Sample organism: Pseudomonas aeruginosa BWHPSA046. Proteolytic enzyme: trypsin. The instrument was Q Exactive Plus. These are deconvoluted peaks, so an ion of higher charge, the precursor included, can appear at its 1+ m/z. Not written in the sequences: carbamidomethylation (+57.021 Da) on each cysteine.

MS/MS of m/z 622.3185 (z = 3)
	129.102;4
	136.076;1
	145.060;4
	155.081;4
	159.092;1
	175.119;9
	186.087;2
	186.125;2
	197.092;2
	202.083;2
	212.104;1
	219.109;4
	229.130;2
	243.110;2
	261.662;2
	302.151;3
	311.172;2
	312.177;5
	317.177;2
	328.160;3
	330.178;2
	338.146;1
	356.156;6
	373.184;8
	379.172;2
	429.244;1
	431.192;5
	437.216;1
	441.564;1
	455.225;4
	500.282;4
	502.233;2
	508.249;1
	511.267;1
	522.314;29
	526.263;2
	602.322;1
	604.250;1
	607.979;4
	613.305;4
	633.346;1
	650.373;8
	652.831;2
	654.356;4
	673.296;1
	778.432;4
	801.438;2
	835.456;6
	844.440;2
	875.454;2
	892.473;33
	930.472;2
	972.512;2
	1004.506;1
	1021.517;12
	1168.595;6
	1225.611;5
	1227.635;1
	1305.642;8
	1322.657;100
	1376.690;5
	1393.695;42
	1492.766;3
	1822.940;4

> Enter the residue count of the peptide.
18 residues long.

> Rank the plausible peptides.
SGGK[Carbamyl]VAPGFEGGQQPLHR
Estimated probability: 90%

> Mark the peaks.
y1 at 175.119, y2 at 312.177, y4 at 522.314, y4²⁺ at 261.662, y5 at 650.373, y6 at 778.432, y7 at 835.456, y8 at 892.473, y9 at 1021.517, y9²⁺ at 511.267, y10 at 1168.595, y11 at 1225.611, y11²⁺ at 613.305, y12 at 1322.657, y13 at 1393.695, y14 at 1492.766, b2 at 145.060, b3 at 202.083, b4 at 373.184, b9 at 844.440, y5-NH3 at 633.346, y5-NH3²⁺ at 317.177, y8-NH3 at 875.454, y9-NH3 at 1004.506, y12-NH3 at 1305.642, y12-H2O²⁺ at 652.831, y13-NH3 at 1376.690, b4-NH3 at 356.156, b5-NH3 at 455.225, b6-NH3 at 526.263, PG internal at 155.081, GQ internal at 186.087, GK[Carbamyl] internal at 229.130, GGQ internal at 243.110, PGF internal at 302.151, PGFE internal at 431.192

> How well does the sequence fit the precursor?
Against the calculated m/z of 622.3186, the error is -0.2 ppm.